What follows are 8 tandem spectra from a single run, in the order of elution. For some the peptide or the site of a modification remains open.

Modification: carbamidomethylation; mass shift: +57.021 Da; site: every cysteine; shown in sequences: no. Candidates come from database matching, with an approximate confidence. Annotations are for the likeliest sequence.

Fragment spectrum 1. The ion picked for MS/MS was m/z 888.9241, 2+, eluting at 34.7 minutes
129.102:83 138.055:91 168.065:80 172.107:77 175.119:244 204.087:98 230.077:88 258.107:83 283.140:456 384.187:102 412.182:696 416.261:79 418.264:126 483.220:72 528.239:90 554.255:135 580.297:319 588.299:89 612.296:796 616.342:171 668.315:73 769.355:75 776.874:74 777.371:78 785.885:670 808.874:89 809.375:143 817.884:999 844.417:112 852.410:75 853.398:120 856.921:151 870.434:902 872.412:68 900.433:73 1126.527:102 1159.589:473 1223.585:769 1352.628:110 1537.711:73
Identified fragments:
  175.12 y1
  416.26 y3
  616.34 y5
  900.43 y7
  1126.53 y9
  1223.59 y10
  612.30 y10²⁺
  1352.63 y11
  1537.71 y13
  769.36 y13²⁺
  817.88 y14²⁺
  853.40 y15²⁺
  554.26 b6
  1159.59 y10-CH4SO
  580.30 y10-CH4SO²⁺
  668.32 y11-NH3²⁺
  785.89 y14-CH4SO²⁺
  808.87 y14-H2O²⁺
  809.38 y14-NH3²⁺
  856.92 precursor-CH4SO²⁺
  258.11 internal QE
  283.14 internal PGQ
  412.18 internal PGQE
Peptide: AAPGQEPPEHM(ox)AELQR
Match probability: 99%

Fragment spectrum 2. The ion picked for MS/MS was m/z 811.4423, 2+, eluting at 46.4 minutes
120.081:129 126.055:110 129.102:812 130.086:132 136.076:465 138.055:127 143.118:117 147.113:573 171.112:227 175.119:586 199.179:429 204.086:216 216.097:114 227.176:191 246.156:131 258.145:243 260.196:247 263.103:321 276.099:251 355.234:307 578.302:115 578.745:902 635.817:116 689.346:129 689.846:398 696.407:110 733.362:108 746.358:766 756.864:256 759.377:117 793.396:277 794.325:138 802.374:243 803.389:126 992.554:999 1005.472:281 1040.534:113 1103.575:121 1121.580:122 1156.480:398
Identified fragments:
  147.11 y1
  260.20 y2
  696.41 y6
  992.55 y9
  227.18 b2
  355.23 b3
  129.10 y1-H2O
  130.09 y1-NH3
  689.35 y12-H2O²⁺
  689.85 y12-NH3²⁺
  199.18 a2
Peptide: LLQM(ox)QPAQHGEIIK
Match probability: 90%

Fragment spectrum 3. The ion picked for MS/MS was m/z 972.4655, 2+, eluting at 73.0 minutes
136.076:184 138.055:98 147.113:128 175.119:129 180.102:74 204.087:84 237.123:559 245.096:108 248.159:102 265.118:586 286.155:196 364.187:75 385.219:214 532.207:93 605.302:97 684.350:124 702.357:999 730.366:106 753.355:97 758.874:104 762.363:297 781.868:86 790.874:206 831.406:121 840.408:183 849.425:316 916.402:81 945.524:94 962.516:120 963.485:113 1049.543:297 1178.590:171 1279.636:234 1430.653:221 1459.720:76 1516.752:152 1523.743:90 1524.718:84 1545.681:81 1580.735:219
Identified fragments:
  147.11 y1
  248.16 y2
  385.22 y3
  605.30 y5
  702.36 y6
  849.43 y7
  962.52 y8
  1049.54 y9
  1178.59 y10
  1279.64 y11
  762.36 y13²⁺
  1580.74 y14
  790.87 y14²⁺
  840.41 y15²⁺
  265.12 b2
  364.19 b3
  684.35 y6-H2O
  1459.72 y13-CH4SO
  730.37 y13-CH4SO²⁺
  753.36 y13-H2O²⁺
  1516.75 y14-CH4SO
  758.87 y14-CH4SO²⁺
  781.87 y14-H2O²⁺
  237.12 a2
  245.10 internal PM(ox)
  136.08 Imm-Y
Peptide: TYVGPM(ox)TESLFPGYHTK
Match probability: 99%

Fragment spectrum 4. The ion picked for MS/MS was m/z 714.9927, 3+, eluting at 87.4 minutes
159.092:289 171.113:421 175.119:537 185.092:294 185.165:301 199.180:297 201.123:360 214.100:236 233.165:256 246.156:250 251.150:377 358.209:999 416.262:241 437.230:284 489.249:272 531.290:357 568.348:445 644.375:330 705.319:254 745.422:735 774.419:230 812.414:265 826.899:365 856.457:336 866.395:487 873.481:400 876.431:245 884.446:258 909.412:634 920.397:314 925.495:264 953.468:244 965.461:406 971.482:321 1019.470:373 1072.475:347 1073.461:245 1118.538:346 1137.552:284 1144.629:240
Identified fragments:
  175.12 y1
  251.15 b2
  437.23 b3
  866.40 b6
  965.46 b7
  159.09 Imm-W
Peptide: IHWWENVYGFDM(ox)TCIR
Match probability: 90%

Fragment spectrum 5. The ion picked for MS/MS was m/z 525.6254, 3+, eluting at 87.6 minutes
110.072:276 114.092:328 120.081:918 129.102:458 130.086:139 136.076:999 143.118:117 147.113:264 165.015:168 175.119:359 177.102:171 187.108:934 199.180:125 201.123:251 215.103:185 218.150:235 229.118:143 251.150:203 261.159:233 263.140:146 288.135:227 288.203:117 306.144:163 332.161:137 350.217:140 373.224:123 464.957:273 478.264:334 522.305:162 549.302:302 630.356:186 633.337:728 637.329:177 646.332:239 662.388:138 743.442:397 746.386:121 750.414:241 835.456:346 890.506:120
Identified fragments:
  147.11 y1
  218.15 y2
  478.26 y4
  549.30 y5
  662.39 y6
  251.15 b2
  350.22 b3
  522.31 b5
  750.41 b7
  129.10 y1-H2O
  130.09 y1-NH3
  201.12 y2-NH3
  332.16 internal APY
  110.07 Imm-H
  136.08 Imm-Y
Peptide: LHVTALDYLAPYAK
Match probability: 99%

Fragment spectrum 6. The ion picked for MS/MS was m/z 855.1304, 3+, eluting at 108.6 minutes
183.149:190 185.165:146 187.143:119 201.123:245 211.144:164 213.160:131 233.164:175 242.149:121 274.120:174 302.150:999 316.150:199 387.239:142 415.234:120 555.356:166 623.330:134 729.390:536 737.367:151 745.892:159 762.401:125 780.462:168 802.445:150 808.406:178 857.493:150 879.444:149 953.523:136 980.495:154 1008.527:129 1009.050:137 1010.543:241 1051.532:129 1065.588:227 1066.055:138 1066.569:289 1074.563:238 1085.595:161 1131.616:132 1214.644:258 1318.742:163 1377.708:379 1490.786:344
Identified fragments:
  762.40 y6
  623.33 y10²⁺
  1318.74 b12
Peptide: LKDALLDHDLALPLCLLM(ox)AQQR
Match probability: 60%

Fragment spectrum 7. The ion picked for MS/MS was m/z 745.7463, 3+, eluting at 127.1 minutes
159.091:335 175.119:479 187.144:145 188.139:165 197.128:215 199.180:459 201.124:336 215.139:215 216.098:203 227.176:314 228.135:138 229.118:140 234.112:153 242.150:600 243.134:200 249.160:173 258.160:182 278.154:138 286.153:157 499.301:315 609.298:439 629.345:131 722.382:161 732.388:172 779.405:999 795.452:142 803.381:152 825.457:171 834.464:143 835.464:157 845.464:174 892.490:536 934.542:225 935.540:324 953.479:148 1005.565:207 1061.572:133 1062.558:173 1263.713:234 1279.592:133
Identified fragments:
  175.12 y1
  609.30 y5
  722.38 y6
  779.41 y7
  892.49 y8
  1005.57 y9
  286.15 b2
  258.16 a2
  228.14 internal GLG
  159.09 Imm-W
Peptide: VWDSVTLSTLQIIGLGTFER
Match probability: 90%

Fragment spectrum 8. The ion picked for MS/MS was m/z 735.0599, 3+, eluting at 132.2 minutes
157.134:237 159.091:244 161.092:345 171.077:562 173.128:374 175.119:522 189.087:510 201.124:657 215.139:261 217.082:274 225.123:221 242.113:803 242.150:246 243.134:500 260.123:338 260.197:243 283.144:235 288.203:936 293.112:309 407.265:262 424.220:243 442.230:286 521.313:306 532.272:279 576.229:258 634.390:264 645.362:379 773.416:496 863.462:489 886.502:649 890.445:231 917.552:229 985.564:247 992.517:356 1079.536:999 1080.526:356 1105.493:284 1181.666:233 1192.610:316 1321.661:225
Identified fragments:
  175.12 y1
  288.20 y2
  532.27 y4
  645.36 y5
  773.42 y6
  886.50 y7
  985.56 y8
  201.12 b2
  173.13 a2
  576.23 internal PDFTD
Peptide: ISLDTPDFTDIVLQLEDIR
Match probability: 99%
Further peaks fit a co-eluting peptide: STAISLFYELSENDLNFIK (3+, m/z 735.38): b2 189.09, b3 260.12, y2 260.20, y3 407.27, y5 634.39, y7 863.46, y9 1079.54, y11 1321.66

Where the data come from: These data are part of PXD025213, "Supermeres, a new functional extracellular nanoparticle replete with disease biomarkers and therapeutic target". The sample was prepared from Homo sapiens. The peptides come from proteins digested with trypsin. Recorded with HCD fragmentation (instrument: Q Exactive Plus).